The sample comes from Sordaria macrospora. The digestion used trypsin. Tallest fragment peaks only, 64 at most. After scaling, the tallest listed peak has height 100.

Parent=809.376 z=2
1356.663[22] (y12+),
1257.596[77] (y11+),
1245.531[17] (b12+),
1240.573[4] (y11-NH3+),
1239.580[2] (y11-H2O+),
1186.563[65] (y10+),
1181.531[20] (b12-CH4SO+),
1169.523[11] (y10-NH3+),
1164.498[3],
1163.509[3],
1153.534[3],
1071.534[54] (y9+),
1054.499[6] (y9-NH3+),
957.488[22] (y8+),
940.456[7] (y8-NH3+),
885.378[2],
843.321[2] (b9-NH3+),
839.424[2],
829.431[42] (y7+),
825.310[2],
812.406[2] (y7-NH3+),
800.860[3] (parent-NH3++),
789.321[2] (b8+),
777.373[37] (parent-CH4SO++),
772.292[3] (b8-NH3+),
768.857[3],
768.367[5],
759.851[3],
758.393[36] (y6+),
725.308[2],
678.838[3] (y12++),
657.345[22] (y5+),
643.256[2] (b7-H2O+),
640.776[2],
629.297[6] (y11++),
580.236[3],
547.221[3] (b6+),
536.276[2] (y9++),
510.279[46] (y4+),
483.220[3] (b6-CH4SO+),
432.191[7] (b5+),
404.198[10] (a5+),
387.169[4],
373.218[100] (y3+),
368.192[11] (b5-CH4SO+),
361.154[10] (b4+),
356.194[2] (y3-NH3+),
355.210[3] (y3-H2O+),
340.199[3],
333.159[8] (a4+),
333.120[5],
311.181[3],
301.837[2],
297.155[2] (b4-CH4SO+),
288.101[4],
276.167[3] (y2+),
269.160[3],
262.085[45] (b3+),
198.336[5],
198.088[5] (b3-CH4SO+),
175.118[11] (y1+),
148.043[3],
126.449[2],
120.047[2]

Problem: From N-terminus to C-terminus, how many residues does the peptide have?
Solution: A total of 15 residues.

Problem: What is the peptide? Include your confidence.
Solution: GGM(+15.99)VADNQATFHPTR
ID confidence: high, 99%

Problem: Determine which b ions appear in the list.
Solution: b3, b4, b5, b6, b8 and b12.

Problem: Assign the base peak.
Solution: The peak at m/z 373.218 comes from y3+, that is, the last 3 residues (PTR), charge 1+.

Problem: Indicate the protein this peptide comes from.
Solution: Rieske domain-containing protein (SMACR_07575, A0A8S8ZZE5), residues 282 to 296.